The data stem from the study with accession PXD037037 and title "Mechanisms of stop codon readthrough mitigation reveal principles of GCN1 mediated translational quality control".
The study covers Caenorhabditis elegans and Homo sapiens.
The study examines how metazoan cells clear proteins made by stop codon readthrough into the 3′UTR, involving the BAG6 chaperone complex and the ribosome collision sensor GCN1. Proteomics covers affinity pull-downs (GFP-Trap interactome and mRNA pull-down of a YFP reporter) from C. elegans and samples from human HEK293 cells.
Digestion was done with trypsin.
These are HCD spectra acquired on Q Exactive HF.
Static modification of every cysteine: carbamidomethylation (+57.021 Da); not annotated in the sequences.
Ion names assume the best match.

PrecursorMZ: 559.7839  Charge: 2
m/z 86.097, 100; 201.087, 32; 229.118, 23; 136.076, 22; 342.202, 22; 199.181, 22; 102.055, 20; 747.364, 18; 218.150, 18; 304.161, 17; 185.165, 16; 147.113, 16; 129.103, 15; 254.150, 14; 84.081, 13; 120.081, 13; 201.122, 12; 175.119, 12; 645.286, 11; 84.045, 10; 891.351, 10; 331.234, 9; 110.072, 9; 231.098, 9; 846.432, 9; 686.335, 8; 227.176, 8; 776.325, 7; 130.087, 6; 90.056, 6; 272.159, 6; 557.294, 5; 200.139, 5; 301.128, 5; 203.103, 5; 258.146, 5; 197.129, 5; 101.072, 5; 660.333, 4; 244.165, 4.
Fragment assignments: no ion series assigned
Peptide: no reliable match
Observed mass: 1117.553 Da